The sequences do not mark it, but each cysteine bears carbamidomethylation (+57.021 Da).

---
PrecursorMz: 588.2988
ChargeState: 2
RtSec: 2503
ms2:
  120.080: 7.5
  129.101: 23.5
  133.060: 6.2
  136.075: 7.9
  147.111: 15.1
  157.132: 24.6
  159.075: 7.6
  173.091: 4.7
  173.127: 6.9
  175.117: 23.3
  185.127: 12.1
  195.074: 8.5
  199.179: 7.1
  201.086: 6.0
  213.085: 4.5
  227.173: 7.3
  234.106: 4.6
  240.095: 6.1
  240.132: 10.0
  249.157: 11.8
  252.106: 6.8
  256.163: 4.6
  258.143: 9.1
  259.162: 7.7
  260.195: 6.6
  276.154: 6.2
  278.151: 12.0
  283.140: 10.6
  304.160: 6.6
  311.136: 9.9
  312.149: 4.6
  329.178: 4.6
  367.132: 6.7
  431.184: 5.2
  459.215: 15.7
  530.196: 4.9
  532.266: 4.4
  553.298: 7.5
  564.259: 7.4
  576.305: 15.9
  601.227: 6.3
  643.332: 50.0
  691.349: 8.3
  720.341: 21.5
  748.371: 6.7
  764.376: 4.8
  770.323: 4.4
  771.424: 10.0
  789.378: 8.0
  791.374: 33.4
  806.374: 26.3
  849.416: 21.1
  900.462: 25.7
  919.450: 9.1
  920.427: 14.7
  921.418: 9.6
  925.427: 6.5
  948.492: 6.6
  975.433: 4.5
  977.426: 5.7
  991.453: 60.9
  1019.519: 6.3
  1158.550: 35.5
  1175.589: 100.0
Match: AIAEASEEVTR
Estimated confidence: 99%
Also possible: none
Chemical formula: C48H82N14O20; Mass error: +0.1 ppm; Share of listed intensity explained: 23%; Cleavages seen: 5 of 10; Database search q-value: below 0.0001; Observed mass: 1174.583 Da
Assignments: 157.13 = a2; 175.12 = y1; 185.13 = b2; 256.16 = b3; 720.34 = y6; 791.37 = y7; 920.43 = y8; 991.45 = y9

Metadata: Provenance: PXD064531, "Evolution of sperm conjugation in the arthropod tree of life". The sample: organism: Cuerna striata; material: spermatostyles (pooled from several males); extract: SDS-PAGE gel slice, in-gel tryptic digest; fraction: gel slice 2. The proteins underwent trypsin digestion. Which instrument? Orbitrap Fusion Lumos.